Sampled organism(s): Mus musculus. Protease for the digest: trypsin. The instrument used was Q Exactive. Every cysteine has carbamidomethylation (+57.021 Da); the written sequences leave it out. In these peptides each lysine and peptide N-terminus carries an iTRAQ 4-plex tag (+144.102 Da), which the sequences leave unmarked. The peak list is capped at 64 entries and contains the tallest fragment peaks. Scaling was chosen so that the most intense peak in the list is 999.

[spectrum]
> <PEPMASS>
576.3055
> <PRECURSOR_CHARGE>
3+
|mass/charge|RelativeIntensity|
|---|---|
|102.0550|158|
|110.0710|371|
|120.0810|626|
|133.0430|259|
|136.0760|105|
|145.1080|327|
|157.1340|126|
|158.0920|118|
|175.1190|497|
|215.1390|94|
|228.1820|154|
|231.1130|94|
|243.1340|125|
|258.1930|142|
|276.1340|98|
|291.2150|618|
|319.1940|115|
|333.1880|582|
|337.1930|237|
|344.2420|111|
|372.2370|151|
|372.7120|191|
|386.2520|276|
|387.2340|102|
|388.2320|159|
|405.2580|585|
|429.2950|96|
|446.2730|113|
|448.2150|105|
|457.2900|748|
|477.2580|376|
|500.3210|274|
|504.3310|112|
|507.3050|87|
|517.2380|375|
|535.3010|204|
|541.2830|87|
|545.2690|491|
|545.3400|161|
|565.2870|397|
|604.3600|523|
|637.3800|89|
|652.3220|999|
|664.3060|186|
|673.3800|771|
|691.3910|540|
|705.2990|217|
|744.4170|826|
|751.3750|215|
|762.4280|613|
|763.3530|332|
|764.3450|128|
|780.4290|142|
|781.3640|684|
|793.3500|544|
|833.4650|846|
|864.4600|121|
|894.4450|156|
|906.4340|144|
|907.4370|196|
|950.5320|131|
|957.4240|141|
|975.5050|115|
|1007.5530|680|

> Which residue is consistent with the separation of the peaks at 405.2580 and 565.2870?
Peak-to-peak difference 160.0290; matches cysteine (C) with carbamidomethylation, residue mass 160.0306.

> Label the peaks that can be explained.
291.2150 y1 +K
405.2580 y2 +N
565.2870 y3 +C
652.3220 y4 +S
781.3640 y5 +E
894.4450 y6 +I
258.1930 b1 +L
386.2520 b2 +Q
457.2900 b3 +A
604.3600 b4 +F
691.3910 b5 +S
762.4280 b6 +A
833.4650 b7 +A
388.2320 y2-NH3
763.3530 y5-H2O
764.3450 y5-NH3
673.3800 b5-H2O
744.4170 b6-H2O
429.2950 a3
215.1390 int IE-CO
243.1340 int IE
102.0550 imm. E
120.0810 imm. F
133.0430 imm. C(cam)
145.1080 whole tag

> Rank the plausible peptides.
LQAFSAAIESCNK - 99%

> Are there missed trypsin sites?
Count: 0.

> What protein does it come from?
Peptidyl-prolyl cis-trans isomerase FKBP4 (Fkbp4, P30416), residues 332 to 344.

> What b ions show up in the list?
b1, b2, b3, b4, b5, b6 and b7.

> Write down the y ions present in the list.
y1, y2, y3, y4, y5 and y6.